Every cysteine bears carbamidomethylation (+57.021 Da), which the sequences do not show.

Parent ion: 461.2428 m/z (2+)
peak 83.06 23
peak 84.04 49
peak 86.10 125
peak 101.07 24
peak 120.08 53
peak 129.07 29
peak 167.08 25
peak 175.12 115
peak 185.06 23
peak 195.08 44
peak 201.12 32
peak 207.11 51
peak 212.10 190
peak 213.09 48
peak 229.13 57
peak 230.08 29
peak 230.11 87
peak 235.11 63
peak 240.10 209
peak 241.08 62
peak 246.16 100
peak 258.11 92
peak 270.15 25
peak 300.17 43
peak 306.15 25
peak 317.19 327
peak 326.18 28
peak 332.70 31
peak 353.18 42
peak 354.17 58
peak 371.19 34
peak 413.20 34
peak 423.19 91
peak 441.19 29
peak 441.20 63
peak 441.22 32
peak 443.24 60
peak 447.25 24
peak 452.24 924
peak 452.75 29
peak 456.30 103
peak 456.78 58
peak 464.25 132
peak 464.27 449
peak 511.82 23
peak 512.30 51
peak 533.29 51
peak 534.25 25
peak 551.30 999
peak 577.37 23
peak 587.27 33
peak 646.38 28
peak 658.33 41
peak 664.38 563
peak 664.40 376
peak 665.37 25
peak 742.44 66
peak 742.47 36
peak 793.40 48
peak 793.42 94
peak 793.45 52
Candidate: QELSFAAR
Confidence in the match: 99%
Modifications: none
Calculated monoisotopic mass: 920.4716 Da
Cleavages seen: 7 of 7
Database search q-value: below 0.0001
From protein: Fatty acid synthase (FASN, P49327)
Organism: Homo sapiens
Fragment ions:
E-H2O immonium 84.04
L/I immonium 86.10
a(1) 101.07
F immonium 120.08
y(1) 175.12
internal LS 201.12
internal SF-CO 207.11
y(2)-NH3 229.13
a(2) 230.11
internal SF 235.11
b(2)-H2O 240.10
b(2)-NH3 241.08
y(2) 246.16
b(2) 258.11
y(3) 317.19
y(6)++ 332.70
b(3)-H2O 353.18
b(3)-NH3 354.17
b(3) 371.19
b(4)-NH3 441.20
precursor-H2O++ 452.24
y(4) 464.27
y(5)-H2O 533.29
y(5) 551.30
y(6)-H2O 646.38
b(6)-H2O 658.33
y(6) 664.38
y(7) 793.42

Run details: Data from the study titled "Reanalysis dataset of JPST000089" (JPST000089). The sample under study is from Homo sapiens. Recorded for this sample: strain: TIG-120; material: dermal fibroblast cells. The proteins had been digested by trypsin. Note that the instrument was TripleTOF 5600.